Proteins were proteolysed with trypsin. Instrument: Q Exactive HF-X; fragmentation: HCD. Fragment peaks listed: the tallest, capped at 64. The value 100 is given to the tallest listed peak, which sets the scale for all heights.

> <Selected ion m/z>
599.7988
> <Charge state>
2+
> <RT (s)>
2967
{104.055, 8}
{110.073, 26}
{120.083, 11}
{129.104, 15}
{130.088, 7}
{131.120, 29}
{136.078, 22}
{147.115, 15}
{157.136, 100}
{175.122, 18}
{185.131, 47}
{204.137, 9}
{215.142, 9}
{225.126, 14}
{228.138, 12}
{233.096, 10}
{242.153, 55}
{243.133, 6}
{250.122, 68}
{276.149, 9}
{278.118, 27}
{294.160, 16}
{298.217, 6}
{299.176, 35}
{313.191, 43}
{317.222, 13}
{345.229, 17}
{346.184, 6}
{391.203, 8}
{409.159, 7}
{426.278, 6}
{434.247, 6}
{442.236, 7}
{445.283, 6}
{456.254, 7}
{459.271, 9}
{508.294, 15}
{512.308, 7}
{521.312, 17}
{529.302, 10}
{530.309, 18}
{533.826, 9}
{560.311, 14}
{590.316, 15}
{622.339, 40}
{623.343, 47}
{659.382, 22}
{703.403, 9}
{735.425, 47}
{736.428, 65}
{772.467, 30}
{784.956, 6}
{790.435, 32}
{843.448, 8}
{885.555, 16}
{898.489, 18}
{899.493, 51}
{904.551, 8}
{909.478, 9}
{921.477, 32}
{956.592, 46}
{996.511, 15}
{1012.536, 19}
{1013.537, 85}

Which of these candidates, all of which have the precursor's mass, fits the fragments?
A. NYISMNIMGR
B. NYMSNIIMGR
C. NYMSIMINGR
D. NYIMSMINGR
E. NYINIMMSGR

C
Match counts for b and y ions: 5 for A, 6 for B, 9 for C, 7 for D and 4 for E.

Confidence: 0.99
Peak identities: 104.055 imm. M, 136.078 imm. Y, 175.122 y1, 250.122 a2, 278.118 b2, 346.184 y3, 409.159 b3, 459.271 y4, 590.316 y5, 703.403 y6, 790.435 y7, 921.477 y8